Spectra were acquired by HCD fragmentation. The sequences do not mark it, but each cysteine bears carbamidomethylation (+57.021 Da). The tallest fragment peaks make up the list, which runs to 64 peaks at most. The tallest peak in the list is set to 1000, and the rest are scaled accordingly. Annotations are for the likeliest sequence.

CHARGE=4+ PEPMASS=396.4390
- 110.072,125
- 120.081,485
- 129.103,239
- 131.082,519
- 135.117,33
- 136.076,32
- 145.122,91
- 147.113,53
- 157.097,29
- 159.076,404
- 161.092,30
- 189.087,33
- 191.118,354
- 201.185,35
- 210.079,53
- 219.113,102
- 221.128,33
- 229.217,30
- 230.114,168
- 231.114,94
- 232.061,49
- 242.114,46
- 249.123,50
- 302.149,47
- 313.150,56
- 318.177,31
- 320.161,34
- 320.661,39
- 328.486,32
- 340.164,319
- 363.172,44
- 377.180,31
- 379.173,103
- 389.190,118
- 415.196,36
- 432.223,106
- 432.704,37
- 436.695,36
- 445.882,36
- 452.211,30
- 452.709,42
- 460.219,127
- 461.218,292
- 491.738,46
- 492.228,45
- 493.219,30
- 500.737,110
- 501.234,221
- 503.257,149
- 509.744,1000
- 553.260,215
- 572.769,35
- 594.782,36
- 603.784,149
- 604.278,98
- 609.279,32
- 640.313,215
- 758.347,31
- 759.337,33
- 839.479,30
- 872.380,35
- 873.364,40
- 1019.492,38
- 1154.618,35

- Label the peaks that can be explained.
  147.113 is y1, 131.082 is y2²⁺, 318.177 is y3, 432.223 is y4, 503.257 is y5, 640.313 is y6, 320.661 is y6²⁺, 389.190 is y7²⁺, 432.704 is y8²⁺, 461.218 is y9²⁺, 509.744 is y10²⁺, 340.164 is y10³⁺, 553.260 is y11²⁺, 603.784 is y12²⁺, 159.076 is b2, 230.114 is b3, 377.180 is b4, 129.103 is y1-H2O, 415.196 is y4-NH3, 452.211 is y9-H2O²⁺, 452.709 is y9-NH3²⁺, 500.737 is y10-H2O²⁺, 501.234 is y10-NH3²⁺, 594.782 is y12-H2O²⁺, 460.219 is b5-H2O, 161.092 is int(TS-CO), 189.087 is int(TS), 191.118 is int(AF-CO), 219.113 is int(AF), 221.128 is int(FT-CO), 231.114 is int(FT-H2O), 242.114 is int(SPG), 249.123 is int(FT), 302.149 is int(AFT-H2O), 320.161 is int(AFT), 379.173 is int(PGSH), 110.072 is imm. H, 120.081 is imm. F

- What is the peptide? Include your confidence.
  - SAAFTSPGSHHANGNK - 99%

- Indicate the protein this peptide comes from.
  Vasculin-like protein 1 (GPBP1L1, Q9HC44), residues 211 to 226.

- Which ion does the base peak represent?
  The annotation at m/z 509.744 is y10²⁺, which stands for the last 10 residues (PGSHHANGNK), charge 2+.

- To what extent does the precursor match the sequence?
  Error -1.0 ppm vs. calculated m/z 396.4394.